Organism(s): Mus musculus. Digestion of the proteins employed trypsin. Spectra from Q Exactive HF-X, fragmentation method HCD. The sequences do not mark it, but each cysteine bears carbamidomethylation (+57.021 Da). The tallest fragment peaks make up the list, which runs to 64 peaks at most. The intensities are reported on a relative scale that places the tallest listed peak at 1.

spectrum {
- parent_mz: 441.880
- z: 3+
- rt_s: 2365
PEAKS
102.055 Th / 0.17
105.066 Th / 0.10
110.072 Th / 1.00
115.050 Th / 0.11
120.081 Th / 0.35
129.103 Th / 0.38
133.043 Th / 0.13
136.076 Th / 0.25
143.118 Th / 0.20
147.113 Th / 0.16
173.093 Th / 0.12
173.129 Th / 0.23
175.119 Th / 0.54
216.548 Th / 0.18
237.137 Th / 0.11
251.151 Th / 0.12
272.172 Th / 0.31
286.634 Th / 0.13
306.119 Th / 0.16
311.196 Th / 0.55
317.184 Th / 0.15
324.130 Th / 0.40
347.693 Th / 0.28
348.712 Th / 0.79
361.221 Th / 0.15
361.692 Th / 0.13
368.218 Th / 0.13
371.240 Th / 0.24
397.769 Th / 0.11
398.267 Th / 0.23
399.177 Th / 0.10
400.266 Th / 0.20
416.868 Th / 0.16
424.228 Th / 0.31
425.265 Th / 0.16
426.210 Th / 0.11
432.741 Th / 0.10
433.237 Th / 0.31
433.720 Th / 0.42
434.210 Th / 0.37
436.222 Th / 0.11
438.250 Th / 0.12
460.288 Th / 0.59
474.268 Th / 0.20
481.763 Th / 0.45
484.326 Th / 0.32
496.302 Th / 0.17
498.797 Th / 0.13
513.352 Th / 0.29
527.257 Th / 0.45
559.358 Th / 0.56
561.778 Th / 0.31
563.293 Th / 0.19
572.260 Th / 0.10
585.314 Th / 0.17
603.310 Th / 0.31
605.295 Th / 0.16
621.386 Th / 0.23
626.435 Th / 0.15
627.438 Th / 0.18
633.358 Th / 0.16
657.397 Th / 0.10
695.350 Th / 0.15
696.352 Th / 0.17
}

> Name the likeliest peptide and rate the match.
{"GGSCSLEHALHR": "99%"}

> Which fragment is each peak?
102.055: E immonium | 110.072: H immonium | 115.050: b2 | 133.043: C(cam) immonium | 175.119: y1 | 317.184: y5^2 | 425.265: y3 | 438.250: y7^2 | 481.763: y8^2 | 496.302: y4 | 561.778: y9^2 | 605.295: y10^2 | 633.358: y5
Probably mixed in: RPGTDPALLKPR (3+, m/z 440.93): 272.172: y2 | 400.266: y3 | 513.352: y4 | 527.257: b5 | 626.435: y5 | 695.350: b7